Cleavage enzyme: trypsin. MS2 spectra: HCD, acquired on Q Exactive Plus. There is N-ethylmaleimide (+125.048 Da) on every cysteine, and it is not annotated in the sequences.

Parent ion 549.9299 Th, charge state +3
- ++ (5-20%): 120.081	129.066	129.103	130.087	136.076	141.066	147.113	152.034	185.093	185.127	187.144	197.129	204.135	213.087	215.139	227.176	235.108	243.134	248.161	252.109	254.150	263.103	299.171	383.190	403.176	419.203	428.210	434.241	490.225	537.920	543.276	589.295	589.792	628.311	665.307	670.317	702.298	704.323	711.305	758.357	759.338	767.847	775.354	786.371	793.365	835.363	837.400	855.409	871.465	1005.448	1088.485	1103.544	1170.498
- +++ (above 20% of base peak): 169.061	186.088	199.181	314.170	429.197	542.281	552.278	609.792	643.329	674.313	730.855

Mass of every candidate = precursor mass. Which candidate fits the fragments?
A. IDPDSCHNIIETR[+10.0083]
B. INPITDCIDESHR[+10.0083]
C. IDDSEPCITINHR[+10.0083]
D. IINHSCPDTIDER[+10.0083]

Chosen: D (IINHSCPDTIDER[+10.0083]). In terms of matched b and y ions, the counts are 2 for A, 2 for B, 2 for C and 14 for D.

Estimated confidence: 0.99
Matched peaks: {"y2": 314.17, "y3": 429.20, "a2": 199.18, "y5": 643.33, "y4": 542.28, "y7": 855.41, "b6": 793.37, "y1": 185.13, "y6": 758.36, "b2": 227.18, "y11^2": 711.31, "b8": 1005.45, "y7^2": 428.21, "y7-H2O": 837.40, "y12^2": 767.85, "y9": 1170.50, "y7-H2O^2": 419.20, "y12-NH3^2": 759.34, "b6-H2O": 775.35, "y11-H2O^2": 702.30, "b9-H2O": 1088.49}